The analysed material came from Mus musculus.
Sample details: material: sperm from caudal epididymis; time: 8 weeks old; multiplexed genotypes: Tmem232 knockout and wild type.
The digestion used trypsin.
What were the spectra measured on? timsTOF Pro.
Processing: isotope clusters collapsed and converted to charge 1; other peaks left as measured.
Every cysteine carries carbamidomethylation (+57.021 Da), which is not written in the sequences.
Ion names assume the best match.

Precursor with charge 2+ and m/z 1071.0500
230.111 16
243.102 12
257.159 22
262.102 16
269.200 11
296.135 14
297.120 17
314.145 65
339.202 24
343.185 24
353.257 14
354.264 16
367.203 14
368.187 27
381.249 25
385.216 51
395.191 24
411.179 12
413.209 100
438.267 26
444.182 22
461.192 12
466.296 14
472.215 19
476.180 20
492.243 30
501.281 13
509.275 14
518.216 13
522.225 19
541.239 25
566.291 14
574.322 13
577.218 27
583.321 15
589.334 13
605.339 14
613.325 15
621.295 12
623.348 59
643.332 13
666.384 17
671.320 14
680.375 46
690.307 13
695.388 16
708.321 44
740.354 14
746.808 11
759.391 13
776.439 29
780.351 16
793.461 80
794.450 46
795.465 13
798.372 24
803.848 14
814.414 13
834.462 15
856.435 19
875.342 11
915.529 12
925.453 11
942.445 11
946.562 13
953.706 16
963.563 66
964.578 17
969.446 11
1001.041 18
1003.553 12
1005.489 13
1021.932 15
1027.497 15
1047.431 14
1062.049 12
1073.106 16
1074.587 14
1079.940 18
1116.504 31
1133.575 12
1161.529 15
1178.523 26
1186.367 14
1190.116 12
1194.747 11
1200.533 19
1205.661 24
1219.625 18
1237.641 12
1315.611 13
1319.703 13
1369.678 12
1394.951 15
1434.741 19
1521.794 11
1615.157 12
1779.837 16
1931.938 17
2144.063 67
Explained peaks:
492.243 y4
621.295 y5
708.321 y6
1178.523 y11
314.145 b4
413.209 b5
623.348 b7
680.375 b8
793.461 b9
963.563 b11
1205.661 b14
690.307 y6-H2O
1161.529 y11-NH3
296.135 b4-H2O
297.120 b4-NH3
605.339 b7-H2O
776.439 b9-NH3
1003.553 b12-NH3
385.216 a5
1062.049 parent-H2O 2+
381.249 int(AVPI)
438.267 int(PIGIG)
476.180 int(SEMQ)
Best candidate: QGGAVPIGIGIGNADISEMQTI
Certainty: fairly confident
Modifications: none
Precursor mass error: +0.9 ppm
Intensity explained: 38%
Cleavages seen: 10 of 21
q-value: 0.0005
Protein: Collagen alpha-3(VI) chain (Col6a3, E9PWQ3)
Protein positions: 1154-1175
Precursor neutral mass: 2140.085 Da
Peptide ends: one end was not made by the enzyme
Order taken from the database: Q1-A4, P6-I7, G10-I11, G12-A14, D15-I16, M19-I22